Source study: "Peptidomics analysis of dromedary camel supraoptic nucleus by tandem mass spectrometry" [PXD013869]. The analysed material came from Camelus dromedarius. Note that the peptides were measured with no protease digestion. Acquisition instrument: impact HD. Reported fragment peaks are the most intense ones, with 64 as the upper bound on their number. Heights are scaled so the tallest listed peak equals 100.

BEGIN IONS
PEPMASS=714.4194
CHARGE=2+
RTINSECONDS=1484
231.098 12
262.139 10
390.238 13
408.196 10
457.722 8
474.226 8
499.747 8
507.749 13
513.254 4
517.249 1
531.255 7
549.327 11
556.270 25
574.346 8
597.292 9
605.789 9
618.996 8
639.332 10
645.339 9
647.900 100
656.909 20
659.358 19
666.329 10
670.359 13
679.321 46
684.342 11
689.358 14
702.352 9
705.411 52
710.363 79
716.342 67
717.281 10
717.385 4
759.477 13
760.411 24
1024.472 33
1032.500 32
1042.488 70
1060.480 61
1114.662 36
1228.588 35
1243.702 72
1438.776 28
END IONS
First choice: AIEQNLGKALKKD - 0.99
Calculated monoisotopic mass: 1426.8144 Da
Stretches of unproven order: A1-I2, Q4-N5, G7-K8, A9-L10
What each peak is: 262.14 (y2) | 390.24 (y3) | 549.33 (y10-NH3++) | 556.27 (b5) | 574.35 (y5) | 647.90 (b12++) | 705.41 (parent-H2O++) | 759.48 (y7) | 1114.66 (y10) | 1243.70 (y11)